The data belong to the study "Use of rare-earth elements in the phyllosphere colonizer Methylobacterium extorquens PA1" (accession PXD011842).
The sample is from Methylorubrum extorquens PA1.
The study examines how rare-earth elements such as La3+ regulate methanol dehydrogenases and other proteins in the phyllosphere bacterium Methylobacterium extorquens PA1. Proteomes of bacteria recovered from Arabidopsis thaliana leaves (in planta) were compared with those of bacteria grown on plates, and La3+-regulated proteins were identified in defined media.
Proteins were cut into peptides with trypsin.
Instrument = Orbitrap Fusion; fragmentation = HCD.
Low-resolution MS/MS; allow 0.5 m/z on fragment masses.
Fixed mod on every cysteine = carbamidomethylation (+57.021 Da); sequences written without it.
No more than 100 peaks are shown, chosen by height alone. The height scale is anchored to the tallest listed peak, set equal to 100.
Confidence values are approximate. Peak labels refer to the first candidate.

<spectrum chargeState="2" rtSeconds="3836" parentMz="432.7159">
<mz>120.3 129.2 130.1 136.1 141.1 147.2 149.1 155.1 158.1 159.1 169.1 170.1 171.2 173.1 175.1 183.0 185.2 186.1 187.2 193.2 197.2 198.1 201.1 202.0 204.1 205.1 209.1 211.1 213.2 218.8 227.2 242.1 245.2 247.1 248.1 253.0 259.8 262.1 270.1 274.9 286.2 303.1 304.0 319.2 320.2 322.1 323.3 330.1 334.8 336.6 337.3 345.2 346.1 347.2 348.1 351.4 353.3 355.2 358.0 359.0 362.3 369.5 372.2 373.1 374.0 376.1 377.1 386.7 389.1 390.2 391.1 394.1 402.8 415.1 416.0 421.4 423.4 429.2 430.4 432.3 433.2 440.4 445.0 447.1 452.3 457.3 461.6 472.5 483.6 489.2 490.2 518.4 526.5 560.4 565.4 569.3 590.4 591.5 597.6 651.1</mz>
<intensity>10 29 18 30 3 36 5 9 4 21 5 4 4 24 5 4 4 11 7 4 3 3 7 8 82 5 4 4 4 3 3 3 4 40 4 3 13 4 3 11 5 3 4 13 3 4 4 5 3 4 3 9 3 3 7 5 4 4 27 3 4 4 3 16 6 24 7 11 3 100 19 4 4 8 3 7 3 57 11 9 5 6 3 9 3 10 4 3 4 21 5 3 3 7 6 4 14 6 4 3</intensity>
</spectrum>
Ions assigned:
y1 +K	147.2
y2 +G	204.1
y3 +W	390.2
y4 +V	489.2
y5 +T	590.4
b2 +(-17.03)-QY	274.9
b3 +T	376.1
y2-H2O	186.1
y3-NH3	373.1
b3-H2O	358.0
b4-H2O	457.3
a2	247.1
a3	348.1
imm. Y	136.1
imm. W	159.1
b3+i	377.1
y3+i	391.1
y4+i	490.2
y5+i	591.5
Potential peptides:
- (-17.03)-QYTVWGK - 0.99
Theoretical neutral mass: 863.4178 Da
Precursor mass error: -0.6 ppm
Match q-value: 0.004
From protein: Peptidyl-prolyl cis-trans isomerase (ppiB, A0A1S1P3R2)
Organism: Methylorubrum extorquens
Neutral mass: 863.417 Da
Order not fixed by the main ion series: Q1-Y2